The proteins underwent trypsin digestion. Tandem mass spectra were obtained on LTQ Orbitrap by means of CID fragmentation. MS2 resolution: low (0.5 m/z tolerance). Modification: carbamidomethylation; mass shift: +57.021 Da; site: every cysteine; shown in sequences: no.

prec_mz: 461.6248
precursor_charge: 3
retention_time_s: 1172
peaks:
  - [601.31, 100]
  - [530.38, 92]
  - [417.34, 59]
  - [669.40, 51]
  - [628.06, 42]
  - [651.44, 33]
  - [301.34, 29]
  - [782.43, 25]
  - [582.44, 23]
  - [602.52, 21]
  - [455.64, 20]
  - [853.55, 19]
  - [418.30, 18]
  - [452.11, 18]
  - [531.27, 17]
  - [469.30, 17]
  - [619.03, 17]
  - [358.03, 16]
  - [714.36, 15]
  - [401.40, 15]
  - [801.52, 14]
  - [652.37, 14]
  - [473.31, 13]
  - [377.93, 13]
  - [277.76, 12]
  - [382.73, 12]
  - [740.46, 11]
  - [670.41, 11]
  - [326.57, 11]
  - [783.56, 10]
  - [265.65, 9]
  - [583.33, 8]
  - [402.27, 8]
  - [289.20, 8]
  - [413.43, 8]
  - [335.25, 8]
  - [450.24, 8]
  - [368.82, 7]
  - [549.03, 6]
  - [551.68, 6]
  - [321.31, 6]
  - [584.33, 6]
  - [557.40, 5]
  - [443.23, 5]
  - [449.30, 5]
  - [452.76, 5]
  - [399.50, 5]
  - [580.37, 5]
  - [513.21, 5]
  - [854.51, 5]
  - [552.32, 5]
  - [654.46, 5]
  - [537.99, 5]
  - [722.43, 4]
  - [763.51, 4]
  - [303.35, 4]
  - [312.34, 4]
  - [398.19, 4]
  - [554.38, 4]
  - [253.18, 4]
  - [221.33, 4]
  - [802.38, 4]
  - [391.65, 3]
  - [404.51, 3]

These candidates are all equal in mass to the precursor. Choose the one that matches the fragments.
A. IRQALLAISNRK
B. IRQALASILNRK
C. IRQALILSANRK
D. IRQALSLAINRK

D = IRQALSLAINRK.

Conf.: 99%
Matched peaks:
ion	m/z
y(2)	303.35
y(3)	417.34
y(4)	530.38
y(4)++	265.65
y(5)	601.31
y(5)++	301.34
y(6)	714.36
y(6)++	358.03
y(7)	801.52
y(7)++	401.40
y(10)++	557.40
b(3)	398.19
b(4)	469.30
b(5)	582.44
b(6)	669.40
b(6)++	335.25
b(7)	782.43
b(8)	853.55
b(11)++	619.03
b(2)-NH3	253.18
b(6)-H2O	651.44
b(7)-H2O++	382.73
a(5)	554.38
parent-H2O+++	455.64
y(3) 13C	418.30
y(4) 13C	531.27
b(5) 13C	583.33
b(6)-H2O 13C	652.37
b(6) 13C	670.41
b(7) 13C	783.56
y(7) 13C	802.38
b(8) 13C	854.51